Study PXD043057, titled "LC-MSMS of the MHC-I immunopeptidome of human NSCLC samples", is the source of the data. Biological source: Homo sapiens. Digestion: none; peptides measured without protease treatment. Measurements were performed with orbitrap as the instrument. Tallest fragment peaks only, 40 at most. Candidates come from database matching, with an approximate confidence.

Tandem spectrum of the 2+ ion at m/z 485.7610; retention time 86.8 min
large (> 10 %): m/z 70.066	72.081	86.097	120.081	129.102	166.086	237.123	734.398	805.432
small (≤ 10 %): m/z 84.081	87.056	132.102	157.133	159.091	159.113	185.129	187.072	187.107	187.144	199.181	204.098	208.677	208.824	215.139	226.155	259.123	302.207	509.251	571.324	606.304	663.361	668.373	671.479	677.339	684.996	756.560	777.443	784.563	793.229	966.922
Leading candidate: KPGPPWAAF [almost certain, 99%]
Theoretical neutral mass: 969.5072 Da
Mass error: +0.2 ppm
Intensity explained: 62%
Order not fixed by the main ion series: K1-P2, G3-W6
Matched peaks:
m/z 70.066: imm(P)
m/z 84.081: imm(K-NH3)
m/z 120.081: imm(F)
m/z 159.091: imm(W)
m/z 166.086: y1
m/z 226.155: b2
m/z 237.123: y2
m/z 606.304: int. PGPPWA
m/z 663.361: b6
m/z 734.398: b7
m/z 777.443: a8
m/z 805.432: b8